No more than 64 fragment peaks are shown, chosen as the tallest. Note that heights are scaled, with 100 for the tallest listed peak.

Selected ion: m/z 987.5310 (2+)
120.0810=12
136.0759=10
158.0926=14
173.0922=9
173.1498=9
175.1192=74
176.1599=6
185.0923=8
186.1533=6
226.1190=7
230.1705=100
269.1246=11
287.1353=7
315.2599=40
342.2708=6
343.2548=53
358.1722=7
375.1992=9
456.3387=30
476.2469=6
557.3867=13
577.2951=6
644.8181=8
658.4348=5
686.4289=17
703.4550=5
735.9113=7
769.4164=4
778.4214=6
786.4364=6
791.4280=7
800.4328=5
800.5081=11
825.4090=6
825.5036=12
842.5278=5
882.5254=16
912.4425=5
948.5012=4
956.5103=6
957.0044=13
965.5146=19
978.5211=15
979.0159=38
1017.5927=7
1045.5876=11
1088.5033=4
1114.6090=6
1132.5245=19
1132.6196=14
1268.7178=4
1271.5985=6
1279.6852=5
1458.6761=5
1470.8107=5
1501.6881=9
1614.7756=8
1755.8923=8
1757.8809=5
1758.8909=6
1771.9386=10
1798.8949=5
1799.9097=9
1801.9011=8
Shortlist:
1. [+229.1629]-ILTERGYSFTTTAER (very strong)
Mods: a TMT 6/10/11-plex tag on the N-terminus | Formula: C84[13C]4H141N22[15N]O28 | Bond coverage: 11 of 14 | Precursor neutral mass: 1973.047 Da | Residues whose order the peaks leave open: G6-Y7, F9-T10, A13-E14
Marked peaks: 230.1705 [intact tag], 175.1192 [y1], 343.2548 [b1], 315.2599 [a1], 979.0159 [precursor-NH3++], 456.3387 [b2], 1132.5245 [y10], 686.4289 [b4], 882.5254 [b6-NH3], 978.5211 [precursor-H2O++], 1132.6196 [b8-NH3], 158.0926 [y1-NH3], 557.3867 [b3], 120.0810 [F immonium], 825.5036 [b5-NH3], 1045.5876 [b7-NH3], 136.0759 [Y immonium], 173.0922 [TA internal], 375.1992 [y3], 1501.6881 [y13-NH3], 1614.7756 [y14-NH3], 644.8181 [y11++], 287.1353 [y2-NH3], 358.1722 [y3-NH3], 791.4280 [b12-H2O++], 1271.5985 [y11-NH3], 825.4090 [y7], 577.2951 [y5], 476.2469 [y4], 800.4328 [b12++], 842.5278 [b5], 658.4348 [a4], 1279.6852 [b9-NH3], 912.4425 [y8]

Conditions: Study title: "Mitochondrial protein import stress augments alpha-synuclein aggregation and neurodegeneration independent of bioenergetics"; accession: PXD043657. In terms of species, the sample is from Mus musculus. Experimental condition: material: spinal cord, Triton X-100 insoluble fraction; extract: 0.5% Triton X-100 insoluble fraction. The proteins had been digested by trypsin. What were the spectra measured on? Orbitrap Fusion Lumos.